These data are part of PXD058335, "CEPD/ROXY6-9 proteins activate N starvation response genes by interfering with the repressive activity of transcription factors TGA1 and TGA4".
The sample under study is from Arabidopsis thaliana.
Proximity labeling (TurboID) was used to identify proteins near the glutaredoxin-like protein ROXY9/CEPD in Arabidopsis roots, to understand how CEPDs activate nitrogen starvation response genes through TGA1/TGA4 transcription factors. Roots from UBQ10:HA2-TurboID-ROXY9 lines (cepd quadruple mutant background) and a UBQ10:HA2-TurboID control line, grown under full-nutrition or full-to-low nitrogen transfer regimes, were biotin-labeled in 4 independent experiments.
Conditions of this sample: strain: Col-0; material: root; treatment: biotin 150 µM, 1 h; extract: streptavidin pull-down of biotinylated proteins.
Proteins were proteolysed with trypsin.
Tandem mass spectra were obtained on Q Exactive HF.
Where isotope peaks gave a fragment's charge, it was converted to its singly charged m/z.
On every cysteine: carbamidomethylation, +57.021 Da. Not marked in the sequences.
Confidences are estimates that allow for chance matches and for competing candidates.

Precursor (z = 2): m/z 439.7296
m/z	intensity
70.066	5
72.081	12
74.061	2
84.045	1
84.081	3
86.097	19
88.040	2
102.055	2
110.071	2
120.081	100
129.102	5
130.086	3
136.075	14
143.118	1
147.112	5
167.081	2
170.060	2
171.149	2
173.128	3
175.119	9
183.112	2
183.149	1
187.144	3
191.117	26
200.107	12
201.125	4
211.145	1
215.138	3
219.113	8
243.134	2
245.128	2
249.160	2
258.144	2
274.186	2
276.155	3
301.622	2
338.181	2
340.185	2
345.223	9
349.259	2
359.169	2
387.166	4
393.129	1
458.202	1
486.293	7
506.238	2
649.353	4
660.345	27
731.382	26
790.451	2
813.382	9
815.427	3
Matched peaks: 175.119 y1 +R, 274.186 y2 +V, 345.223 y3 +A, 660.345 y6 +D[-18.0106]FA, 731.382 y7 +A, 219.113 b2 +FA, 191.117 a2, 387.166 internal AD[-18.0106]FA, 72.081 V immonium, 120.081 F immonium
ID: FAD[-18.0106]FAAVR
ID confidence: 85%
PTMs: dehydration on D3 | Chemical formula: C42H59N11O10 | Mass error: +0.0 ppm | Share of listed intensity explained: 60% | Bonds covered: 5 of 7 | From protein: Phragmoplastin DRP1C (DRP1C, Q8LF21) | Protein positions: 98-105 | Organism: Arabidopsis thaliana | Precursor neutral mass: 877.445 Da | Residues whose order the peaks leave open: D3-A5